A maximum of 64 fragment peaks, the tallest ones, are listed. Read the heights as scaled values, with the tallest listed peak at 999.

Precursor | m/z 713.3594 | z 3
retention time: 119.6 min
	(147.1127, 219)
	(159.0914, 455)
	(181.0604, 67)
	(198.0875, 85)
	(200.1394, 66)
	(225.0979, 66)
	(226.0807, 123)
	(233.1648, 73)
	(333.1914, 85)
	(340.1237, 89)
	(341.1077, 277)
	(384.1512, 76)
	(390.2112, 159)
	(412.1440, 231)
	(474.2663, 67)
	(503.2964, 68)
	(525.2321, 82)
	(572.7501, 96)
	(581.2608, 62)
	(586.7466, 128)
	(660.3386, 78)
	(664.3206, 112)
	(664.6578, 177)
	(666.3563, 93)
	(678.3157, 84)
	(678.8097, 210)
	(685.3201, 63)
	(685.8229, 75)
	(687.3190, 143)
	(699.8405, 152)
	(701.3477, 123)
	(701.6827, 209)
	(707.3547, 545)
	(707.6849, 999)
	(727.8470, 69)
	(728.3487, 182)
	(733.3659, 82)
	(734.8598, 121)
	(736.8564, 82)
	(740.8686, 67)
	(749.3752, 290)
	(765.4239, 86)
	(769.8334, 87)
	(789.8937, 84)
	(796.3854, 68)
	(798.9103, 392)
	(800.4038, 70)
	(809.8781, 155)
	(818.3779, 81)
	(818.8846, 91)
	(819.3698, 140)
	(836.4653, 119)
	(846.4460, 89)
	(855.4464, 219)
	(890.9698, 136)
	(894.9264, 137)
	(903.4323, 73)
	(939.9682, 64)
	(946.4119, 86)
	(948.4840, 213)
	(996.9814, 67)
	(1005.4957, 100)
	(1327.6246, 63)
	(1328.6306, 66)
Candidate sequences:
- QNDALVVAPNELAVYLGWK + a calcium ion in place of two protons (+37.947 Da) (site open): 90%
Source protein: UPF0173 metal-dependent hydrolase BATR1942_12435 (BATR1942_12435, A0ABM5LZS8)
Protein positions: 63-81
Organism: Bacillus atrophaeus
Ions assigned:
- 707.6849: p-NH3+++
- 707.3547: p-H2O+++
- 159.0914: imm. W
- 798.9103: y14++
- 749.3752: y13++
- 341.1077: b3-NH3
- 412.1440: b4-NH3
- 147.1127: y1
- 855.4464: y15++
- 948.4840: y17++
- 390.2112: y3
- 699.8405: y12++
- 890.9698: y16++
- 226.0807: b2-NH3
- 836.4653: y7
- 664.3206: y11++
- 1005.4957: y18++
- 666.3563: y5
- 340.1237: b3-H2O
- 846.4460: y15-H2O++
- 765.4239: y6
- 333.1914: y2
- 789.8937: y14-H2O++
- 525.2321: b5-NH3
- 503.2964: y4
- 996.9814: y18-NH3++
- 740.8686: y13-NH3++
- 1328.6306: y11 13C
- 225.0979: b2-H2O
- 939.9682: y17-NH3++
- 1327.6246: y11

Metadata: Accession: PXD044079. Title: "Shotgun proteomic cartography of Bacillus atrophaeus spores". The origin of the sample is Bacillus atrophaeus ATCC 9372. Experimental condition: strain: ATCC 9372; material: spores; extract: SDS-PAGE single band, trypsin digest. Proteins were cut into peptides with trypsin. The data come from Q Exactive HF.